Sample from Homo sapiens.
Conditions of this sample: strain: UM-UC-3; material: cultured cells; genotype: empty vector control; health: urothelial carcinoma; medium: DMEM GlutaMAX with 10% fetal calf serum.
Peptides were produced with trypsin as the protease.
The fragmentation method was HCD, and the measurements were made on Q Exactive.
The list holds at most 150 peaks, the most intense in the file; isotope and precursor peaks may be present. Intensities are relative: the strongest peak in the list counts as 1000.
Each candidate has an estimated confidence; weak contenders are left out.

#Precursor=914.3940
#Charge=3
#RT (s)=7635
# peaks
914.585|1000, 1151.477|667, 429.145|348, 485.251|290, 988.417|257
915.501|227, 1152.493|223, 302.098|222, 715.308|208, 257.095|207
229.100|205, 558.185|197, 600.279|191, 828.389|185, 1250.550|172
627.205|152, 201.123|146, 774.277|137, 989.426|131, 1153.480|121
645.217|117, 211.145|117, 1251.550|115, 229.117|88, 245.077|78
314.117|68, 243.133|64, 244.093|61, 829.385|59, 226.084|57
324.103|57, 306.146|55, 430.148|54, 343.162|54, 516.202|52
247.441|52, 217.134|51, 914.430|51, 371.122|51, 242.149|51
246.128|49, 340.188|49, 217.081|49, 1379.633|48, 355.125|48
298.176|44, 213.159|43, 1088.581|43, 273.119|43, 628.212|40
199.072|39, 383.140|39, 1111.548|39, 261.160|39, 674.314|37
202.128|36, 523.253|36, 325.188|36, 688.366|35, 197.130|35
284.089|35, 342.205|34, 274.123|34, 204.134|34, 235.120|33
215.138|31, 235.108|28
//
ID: C(+39.99)IGDESFALGSQNEVYC(+57.02)LDDFYR (fair)
Annotation:
199.072: int ES-H2O
201.123: int EV-CO
202.128: int EV-CO isotope
217.081: int ES
226.084: int NE-H2O
229.100: a2
229.117: int EV
235.108: int SF
242.149: int ALG
243.133: y3++
244.093: int NE
245.077: int DE
246.128: int C(+57.02)L-CO
257.095: b2
273.119: int GSQ
274.123: int C(+57.02)L
284.089: int GDE-H2O
302.098: int GDE
306.146: int SFA
314.117: b3
324.103: int YC(+57.02)
343.162: int NEV
429.145: b4
430.148: b4 isotope
485.251: y3
558.185: b5
600.279: y4
627.205: b6-H2O
628.212: b6-H2O isotope
645.217: b6
715.308: y5
774.277: b7-H2O
828.389: y6
829.385: y6 isotope
988.417: y7
989.426: y7 isotope
1151.477: y8
1250.550: y9
1251.550: y9 isotope